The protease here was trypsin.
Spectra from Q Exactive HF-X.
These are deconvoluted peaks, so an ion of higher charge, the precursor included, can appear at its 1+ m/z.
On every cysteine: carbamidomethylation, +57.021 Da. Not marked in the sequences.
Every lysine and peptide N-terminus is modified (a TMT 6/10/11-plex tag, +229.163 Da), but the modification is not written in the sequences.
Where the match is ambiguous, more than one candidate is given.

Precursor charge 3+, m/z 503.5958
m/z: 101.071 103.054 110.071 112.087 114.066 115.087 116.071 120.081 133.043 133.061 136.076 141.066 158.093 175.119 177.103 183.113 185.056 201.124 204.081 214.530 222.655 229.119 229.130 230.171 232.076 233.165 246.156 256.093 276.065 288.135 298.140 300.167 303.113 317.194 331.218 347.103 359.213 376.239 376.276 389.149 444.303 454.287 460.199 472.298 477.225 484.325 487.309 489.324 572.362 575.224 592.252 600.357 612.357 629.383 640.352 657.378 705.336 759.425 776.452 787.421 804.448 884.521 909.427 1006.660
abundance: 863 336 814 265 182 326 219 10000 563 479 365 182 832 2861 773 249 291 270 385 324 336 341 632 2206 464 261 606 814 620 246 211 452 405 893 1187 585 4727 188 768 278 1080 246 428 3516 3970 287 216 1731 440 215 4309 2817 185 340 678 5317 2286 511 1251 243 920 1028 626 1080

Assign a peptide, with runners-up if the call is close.
EIQGFLDCAAR, 99%

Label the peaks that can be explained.
120.081 (imm F), 657.378 (b4), 359.213 (b1), 592.252 (y5), 477.225 (y4), 472.298 (b2), 175.119 (y1), 600.357 (b3), 705.336 (y6), 230.171 (tag ion), 776.452 (a5), 331.218 (a1), 444.303 (a2), 804.448 (b5), 317.194 (y3), 101.071 (imm Q), 158.093 (y1-17), 640.352 (b4-17), 229.130 (y2-17), 909.427 (y8), 276.065 (int(DC)), 246.156 (y2), 347.103 (int(DCA)), 133.043 (imm C(cam)), 232.076 (int(CA)), 300.167 (y3-17), 572.362 (a3), 460.199 (y4-17), 303.113 (int(CAA)), 204.081 (int(CA-28)), 229.119 (int(LD)), 629.383 (a4), 389.149 (int(LDC)), 201.124 (int(LD-28)), 112.087 (imm R-17), 454.287 (b2-18), 787.421 (b5-17), 575.224 (y5-17)

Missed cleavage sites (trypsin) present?
No missed cleavages.

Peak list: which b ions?
b1, b2, b3, b4 and b5.

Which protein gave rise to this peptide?
Small ribosomal subunit protein mS37 (CHCHD1, Q96BP2), residues 69 to 79.